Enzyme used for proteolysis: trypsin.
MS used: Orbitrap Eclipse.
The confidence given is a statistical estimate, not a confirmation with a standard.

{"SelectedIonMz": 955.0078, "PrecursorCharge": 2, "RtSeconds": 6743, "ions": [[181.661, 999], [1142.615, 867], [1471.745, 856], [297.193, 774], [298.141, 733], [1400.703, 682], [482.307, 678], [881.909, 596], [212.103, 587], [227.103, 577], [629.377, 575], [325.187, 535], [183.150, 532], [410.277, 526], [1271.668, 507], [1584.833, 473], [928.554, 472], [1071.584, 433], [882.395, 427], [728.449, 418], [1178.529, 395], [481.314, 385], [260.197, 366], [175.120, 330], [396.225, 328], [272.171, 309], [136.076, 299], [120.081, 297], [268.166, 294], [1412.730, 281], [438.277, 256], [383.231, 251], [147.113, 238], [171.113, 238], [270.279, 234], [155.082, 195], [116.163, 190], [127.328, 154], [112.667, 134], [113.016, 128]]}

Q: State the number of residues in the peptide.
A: 18 amino acid residues.

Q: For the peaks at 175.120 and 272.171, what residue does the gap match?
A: Difference 97.051, in line with proline (P) (residue mass 97.053).

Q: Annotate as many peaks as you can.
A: y1 175.120, y2 272.171, y4 482.307, y5 629.377, y6 728.449, y9 1071.584, y10 1142.615, y11 1271.668, y12 1400.703, y13 1471.745, y14 1584.833, b3 212.103, b4 325.187, b5 438.277, a4 297.193, a5 410.277, internal GP 155.082, internal AV 171.113, internal GPI 268.166, imm(F) 120.081

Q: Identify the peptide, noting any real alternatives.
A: GGPILAEEAVEDVFPLPR (very strong)